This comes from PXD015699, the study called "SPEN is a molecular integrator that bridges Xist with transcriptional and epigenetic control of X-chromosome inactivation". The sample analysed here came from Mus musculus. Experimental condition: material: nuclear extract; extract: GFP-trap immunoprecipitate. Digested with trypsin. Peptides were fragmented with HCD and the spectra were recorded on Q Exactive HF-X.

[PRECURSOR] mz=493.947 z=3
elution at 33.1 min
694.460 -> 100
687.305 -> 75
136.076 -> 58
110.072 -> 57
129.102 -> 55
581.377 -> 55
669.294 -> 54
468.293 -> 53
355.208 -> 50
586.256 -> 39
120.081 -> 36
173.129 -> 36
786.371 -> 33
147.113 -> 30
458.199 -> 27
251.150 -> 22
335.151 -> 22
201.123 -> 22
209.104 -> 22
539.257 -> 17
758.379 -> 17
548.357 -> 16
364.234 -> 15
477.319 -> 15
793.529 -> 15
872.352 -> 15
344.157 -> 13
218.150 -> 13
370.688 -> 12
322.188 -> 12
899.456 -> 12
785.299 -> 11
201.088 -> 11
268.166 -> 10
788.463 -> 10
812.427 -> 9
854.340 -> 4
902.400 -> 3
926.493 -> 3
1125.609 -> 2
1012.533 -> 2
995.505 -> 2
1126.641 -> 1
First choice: ERGDQTVLILHAK, probability 0.99
Mods: none; Matched intensity: 77%; Backbone bonds with an ion: 9 of 12; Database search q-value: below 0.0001; Protein: Recombining binding protein suppressor of hairless (Rbpj, P31266); Protein positions: 68-80; Precursor neutral mass: 1478.819 Da
Peaks accounted for: 110.07 Imm-H; 129.10 y1-H2O+; 147.11 y1+; 201.12 y2-NH3+; 209.10 int HA; 218.15 y2+; 251.15 int LH; 322.19 int LHA; 335.15 b6-H2O++; 344.16 b6++; 355.21 y3+; 364.23 int ILH; 458.20 b4+; 468.29 y4+; 477.32 int LILH; 581.38 y5+; 586.26 b5+; 669.29 b6-H2O+; 687.31 b6+; 694.46 y6+; 758.38 a7+; 786.37 b7+; 793.53 y7+; 899.46 b8+; 995.51 b9-NH3+; 1012.53 b9+